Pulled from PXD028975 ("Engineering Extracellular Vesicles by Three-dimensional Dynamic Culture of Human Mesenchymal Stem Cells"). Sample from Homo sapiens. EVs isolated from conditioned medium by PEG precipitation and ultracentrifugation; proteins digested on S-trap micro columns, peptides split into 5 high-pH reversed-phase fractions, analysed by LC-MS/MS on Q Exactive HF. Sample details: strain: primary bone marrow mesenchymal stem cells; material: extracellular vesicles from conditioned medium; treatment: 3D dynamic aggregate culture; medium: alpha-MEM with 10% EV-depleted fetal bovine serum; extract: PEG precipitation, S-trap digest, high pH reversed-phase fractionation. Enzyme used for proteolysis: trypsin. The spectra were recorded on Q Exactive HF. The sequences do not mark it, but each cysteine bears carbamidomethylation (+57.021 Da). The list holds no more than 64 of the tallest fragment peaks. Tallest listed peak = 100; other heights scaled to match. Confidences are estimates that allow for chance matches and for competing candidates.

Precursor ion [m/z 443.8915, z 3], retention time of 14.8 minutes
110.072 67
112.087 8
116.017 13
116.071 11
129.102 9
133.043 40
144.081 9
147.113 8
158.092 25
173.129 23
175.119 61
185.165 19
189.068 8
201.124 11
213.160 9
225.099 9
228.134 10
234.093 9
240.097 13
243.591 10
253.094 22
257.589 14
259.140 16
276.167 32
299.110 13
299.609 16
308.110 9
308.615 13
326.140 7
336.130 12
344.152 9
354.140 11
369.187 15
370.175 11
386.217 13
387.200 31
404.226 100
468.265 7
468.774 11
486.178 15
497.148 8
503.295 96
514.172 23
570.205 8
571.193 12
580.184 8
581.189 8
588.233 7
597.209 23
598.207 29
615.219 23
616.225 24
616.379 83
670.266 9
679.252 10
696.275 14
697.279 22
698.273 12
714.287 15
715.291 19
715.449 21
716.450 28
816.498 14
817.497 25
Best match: CTDHTVLVQTR
Est. probability: 0.99
Calculated mass: 1328.6507 Da | Precursor mass error: +1.5 ppm | Intensity explained: 69% | Backbone bonds with an ion: 7 of 10 | Protein: Fibronectin (FN1, P02751) | Protein positions: 401-411 | Organism: Homo sapiens | Peptide ends: one end was not made by the enzyme | Residues the ladder does not order: C1-H4
Explained peaks:
  110.072 immonium H
  112.087 immonium R-NH3
  133.043 a1
  158.092 y1-NH3
  173.129 int(TV-CO)
  175.119 y1
  185.165 int(VL-CO)
  201.124 int(TV)
  213.160 int(VL)
  225.099 int(DH-CO)
  228.134 int(VQ)
  234.093 a2
  253.094 int(DH)
  257.589 b4++
  259.140 y2-NH3
  276.167 y2
  299.110 b5-H2O++
  336.130 int(TDH-H2O)
  354.140 int(TDH)
  386.217 y3-H2O
  387.200 y3-NH3
  404.226 y3
  486.178 a4
  503.295 y4
  514.172 b4
  597.209 b5-H2O
  615.219 b5
  616.379 y5
  696.275 b6-H2O
  714.287 b6
  715.449 y6
  816.498 y7